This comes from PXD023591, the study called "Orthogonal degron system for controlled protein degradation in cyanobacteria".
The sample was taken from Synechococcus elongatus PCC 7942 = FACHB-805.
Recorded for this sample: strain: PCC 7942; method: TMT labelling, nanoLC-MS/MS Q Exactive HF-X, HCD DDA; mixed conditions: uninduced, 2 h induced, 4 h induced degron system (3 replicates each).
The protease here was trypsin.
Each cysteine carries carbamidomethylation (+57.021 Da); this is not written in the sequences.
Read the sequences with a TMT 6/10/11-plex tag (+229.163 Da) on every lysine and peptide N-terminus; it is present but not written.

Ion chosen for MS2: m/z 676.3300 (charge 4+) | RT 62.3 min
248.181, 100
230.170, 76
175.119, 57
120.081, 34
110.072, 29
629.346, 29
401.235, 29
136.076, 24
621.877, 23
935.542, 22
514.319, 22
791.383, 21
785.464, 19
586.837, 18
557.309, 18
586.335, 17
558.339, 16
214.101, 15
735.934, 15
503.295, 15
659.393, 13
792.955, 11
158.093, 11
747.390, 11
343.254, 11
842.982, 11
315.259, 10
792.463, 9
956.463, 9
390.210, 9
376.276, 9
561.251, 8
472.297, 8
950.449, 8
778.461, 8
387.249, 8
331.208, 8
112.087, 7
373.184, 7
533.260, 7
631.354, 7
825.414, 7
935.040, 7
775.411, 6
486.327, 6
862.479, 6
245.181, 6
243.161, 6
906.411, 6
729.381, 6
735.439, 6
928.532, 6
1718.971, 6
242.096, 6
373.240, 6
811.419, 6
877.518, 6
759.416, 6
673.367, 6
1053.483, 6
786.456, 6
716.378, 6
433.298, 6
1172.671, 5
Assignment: GNLDSSGNFRPFQFDCQLNTR
Confidence: 99%
Theoretical neutral mass: 2701.2870 Da
Precursor error: +1.4 ppm
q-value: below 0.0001
Protein match: Uncharacterized protein (Synpcc7942_0422, Q31R65)
Protein positions: 75-95
Precursor neutral mass: 2701.291 Da
Order taken from the database: G1-N2, G7-Q13, N19-T20
Marked peaks: 112.087 -> imm R-NH3, 120.081 -> imm F, 158.093 -> y1-NH3, 175.119 -> y1, 230.170 -> intact tag, 373.184 -> y3-NH3, 373.240 -> a2, 390.210 -> y3, 401.235 -> b2, 486.327 -> a3, 503.295 -> y4, 514.319 -> b3, 629.346 -> b4, 631.354 -> y5, 716.378 -> b5, 791.383 -> y6, 825.414 -> b13++, 906.411 -> y7, 950.449 -> y15++, 956.463 -> b15++, 1053.483 -> y8